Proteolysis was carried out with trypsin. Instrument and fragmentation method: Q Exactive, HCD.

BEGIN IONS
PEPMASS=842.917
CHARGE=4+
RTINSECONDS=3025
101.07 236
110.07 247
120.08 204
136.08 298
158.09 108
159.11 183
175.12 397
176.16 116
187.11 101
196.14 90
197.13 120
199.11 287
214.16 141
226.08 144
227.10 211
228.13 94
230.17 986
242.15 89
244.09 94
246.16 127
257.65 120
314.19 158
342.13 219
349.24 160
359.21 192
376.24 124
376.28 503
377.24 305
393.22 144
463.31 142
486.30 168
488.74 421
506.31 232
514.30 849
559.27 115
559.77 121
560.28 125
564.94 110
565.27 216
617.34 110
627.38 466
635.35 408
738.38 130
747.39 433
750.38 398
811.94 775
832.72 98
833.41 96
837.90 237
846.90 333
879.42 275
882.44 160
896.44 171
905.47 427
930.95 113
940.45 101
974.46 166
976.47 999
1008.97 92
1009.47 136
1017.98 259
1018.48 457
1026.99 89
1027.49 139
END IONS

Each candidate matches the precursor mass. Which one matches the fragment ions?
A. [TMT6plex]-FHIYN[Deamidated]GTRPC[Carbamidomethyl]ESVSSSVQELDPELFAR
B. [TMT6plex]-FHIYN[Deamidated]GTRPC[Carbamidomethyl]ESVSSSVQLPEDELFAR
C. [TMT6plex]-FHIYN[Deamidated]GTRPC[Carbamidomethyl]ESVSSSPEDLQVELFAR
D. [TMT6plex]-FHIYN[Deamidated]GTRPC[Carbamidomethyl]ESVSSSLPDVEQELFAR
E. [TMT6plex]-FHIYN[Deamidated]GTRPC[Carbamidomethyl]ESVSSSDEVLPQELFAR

B: [TMT6plex]-FHIYN[Deamidated]GTRPC[Carbamidomethyl]ESVSSSVQLPEDELFAR.

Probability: 90%
Peak annotations:
- y1, 175.12
- y2, 246.16
- y3, 393.22
- y4, 506.31
- y5, 635.35
- y6, 750.38
- y7, 879.42
- y8, 976.47
- y8++, 488.74
- y16++, 882.44
- b1, 377.24
- b2, 514.30
- b2++, 257.65
- b3, 627.38
- b3++, 314.19
- b5, 905.47
- b12++, 846.90
- b12+++, 564.94
- b13++, 896.44
- b16++, 1026.99
- y1-NH3, 158.09
- y5-H2O, 617.34
- b12-H2O++, 837.90
- b14-H2O++, 930.95
- b15-H2O++, 974.46
- b16-H2O++, 1017.98
- a1, 349.24
- a2, 486.30
- int SV-CO, 159.11
- int SV, 187.11
- int PE-CO, 199.11
- int QL-CO, 214.16
- int PE, 227.10
- int VQ, 228.13
- int QL, 242.15
- int PED, 342.13
- imm. Q, 101.07
- imm. H, 110.07
- imm. F, 120.08
- imm. Y, 136.08
- cleaved tag, 230.17
- b12+++ isotope, 565.27
- b16-H2O++ isotope, 1018.48
- b16++ isotope, 1027.49